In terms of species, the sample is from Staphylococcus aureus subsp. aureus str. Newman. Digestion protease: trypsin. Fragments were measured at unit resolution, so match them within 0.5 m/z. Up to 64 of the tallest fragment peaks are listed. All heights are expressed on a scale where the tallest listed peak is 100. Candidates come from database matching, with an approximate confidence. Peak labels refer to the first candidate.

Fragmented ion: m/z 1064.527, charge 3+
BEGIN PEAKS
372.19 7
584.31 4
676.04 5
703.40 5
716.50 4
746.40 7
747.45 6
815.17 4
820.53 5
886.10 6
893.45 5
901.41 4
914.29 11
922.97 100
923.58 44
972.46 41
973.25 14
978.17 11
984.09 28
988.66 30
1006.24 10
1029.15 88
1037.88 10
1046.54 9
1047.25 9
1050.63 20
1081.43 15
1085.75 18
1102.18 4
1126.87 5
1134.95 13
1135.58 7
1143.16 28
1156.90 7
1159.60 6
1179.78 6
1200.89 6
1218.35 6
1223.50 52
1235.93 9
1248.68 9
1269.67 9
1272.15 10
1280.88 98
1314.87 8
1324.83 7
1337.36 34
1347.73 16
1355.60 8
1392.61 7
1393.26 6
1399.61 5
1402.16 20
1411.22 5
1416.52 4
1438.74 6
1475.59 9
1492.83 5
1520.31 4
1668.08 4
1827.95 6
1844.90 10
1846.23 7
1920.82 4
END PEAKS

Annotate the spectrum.
922.97  y17(2+)
1280.88  y23(2+)
1029.15  y19(2+)
1223.50  y22(2+)
972.46  y18(2+)
1337.36  y24(2+)
1143.16  y21(2+)
984.09  y26(3+)
1402.16  y25(2+)
1050.63  y9
1085.75  y20(2+)
1347.73  b11
914.29  y17-18(2+)
1006.24  b18-18(2+)
1844.90  y17
1248.68  b10
1475.59  y26(2+)
372.19  b3-18
1135.58  b9
1827.95  y17-17
1492.83  y13
703.40  y12(2+)
820.53  y7

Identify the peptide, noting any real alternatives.
1. ELFELDC[Carbamidomethyl]DILVPAAISNQITEDNAHDIK[Label:13C(6)15N(2)] (very strong)

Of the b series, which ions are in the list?
b9, b10 and b11.

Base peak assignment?
You are looking at y17(2+) at m/z 922.97, which corresponds to the last 17 residues (PAAISNQITEDNAHDIK), charge 2+.

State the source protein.
NAD-specific glutamate dehydrogenase (gluD, Q99VD0), residues 280 to 307.